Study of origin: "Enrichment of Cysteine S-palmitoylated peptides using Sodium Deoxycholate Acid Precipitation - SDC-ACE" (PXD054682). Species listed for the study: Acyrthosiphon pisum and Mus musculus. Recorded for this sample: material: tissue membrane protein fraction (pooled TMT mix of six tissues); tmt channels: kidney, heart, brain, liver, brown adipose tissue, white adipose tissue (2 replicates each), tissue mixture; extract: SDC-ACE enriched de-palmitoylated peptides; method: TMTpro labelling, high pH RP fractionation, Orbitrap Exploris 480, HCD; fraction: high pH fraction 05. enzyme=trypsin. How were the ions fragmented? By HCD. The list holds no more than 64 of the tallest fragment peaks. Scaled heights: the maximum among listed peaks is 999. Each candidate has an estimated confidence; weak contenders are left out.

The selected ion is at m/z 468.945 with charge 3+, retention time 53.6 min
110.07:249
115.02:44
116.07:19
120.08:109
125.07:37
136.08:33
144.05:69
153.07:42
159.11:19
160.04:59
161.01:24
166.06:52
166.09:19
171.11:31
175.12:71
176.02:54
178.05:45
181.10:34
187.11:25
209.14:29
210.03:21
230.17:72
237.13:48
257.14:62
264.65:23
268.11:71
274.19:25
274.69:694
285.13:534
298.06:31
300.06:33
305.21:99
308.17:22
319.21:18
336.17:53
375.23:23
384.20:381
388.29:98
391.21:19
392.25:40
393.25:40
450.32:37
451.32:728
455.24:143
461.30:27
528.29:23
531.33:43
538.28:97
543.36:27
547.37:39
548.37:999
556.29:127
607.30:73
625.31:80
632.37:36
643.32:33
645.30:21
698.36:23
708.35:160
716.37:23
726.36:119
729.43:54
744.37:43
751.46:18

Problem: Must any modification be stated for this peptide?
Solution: Yes, the peptide bears a TMTpro tag on K10.

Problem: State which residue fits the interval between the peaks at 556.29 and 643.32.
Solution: The separation is 87.03, consistent with serine (S) at residue mass 87.03.

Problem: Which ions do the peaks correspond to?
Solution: y1 451.32, y2 548.37, y2^2+ 274.69, b2 285.13, b3 384.20, b4 455.24, b5 556.29, b6 643.32, b7 744.37, b5-18 538.28, b6-18 625.31, b7-18 726.36, a2 257.14, a5 528.29, a7 716.37, int(VA) 171.11, int(HV-28) 209.14, int(HV) 237.13, int(HVA) 308.17, immonium H 110.07, immonium F 120.08, tag ion 305.21

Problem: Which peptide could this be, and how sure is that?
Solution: FHVATSTLPK[TMTpro], confident, 99%

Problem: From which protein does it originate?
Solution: G-protein coupled receptor 37-like 1 (Gpr37l1, Q99JG2, Mus musculus), residues 229 to 238.

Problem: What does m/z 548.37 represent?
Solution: That's y2 at m/z 548.37, in other words the last 2 residues (PK), charge 1+.

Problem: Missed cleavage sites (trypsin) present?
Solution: None.